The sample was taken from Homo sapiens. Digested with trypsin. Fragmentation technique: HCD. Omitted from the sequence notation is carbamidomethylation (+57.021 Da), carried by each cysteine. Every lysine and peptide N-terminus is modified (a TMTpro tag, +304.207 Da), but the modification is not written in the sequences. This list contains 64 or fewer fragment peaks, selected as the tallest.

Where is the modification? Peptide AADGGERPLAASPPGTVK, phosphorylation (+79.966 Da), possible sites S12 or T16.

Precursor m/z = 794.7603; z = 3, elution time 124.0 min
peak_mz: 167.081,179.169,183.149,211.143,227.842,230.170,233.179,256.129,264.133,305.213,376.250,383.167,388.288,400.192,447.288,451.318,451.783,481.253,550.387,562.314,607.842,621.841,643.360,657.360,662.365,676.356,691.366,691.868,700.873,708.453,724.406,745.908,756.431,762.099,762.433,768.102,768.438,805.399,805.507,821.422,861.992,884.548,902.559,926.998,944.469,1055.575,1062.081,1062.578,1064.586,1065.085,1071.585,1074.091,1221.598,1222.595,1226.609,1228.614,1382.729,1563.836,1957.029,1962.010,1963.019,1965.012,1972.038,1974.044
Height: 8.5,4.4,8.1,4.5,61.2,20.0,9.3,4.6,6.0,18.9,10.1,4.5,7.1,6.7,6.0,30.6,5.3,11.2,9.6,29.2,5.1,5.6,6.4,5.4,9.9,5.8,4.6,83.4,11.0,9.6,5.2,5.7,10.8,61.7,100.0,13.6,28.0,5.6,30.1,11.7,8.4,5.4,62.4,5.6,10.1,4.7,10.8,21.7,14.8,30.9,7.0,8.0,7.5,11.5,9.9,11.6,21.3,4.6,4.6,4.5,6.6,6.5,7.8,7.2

The modified site is S12, giving AADGGERPLAAS[Phospho]PPGTVK. The evidence from y4 at 708.453, y5 at 805.507 and y6 at 902.559 fits S12 and not T16.

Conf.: firm, 99%
Ions assigned: 183.149 internal PL-CO, 211.143 internal PL, 256.129 internal PGT, 305.213 tag ion, 376.250 b1, 400.192 internal GGER, 447.288 b2, 451.318 y1, 451.783 y6++, 481.253 b7++, 550.387 y2, 562.314 b3, 621.841 b10++, 657.360 b11++, 676.356 b5, 691.868 b12-H3PO4++, 708.453 y4, 762.099 precursor-H3PO4+++, 762.433 precursor-H3PO4+++ isotope, 805.399 b6, 805.507 y5, 861.992 y15-H3PO4++, 884.548 y6-H2O, 902.559 y6, 944.469 b7-NH3, 1382.729 b12-H3PO4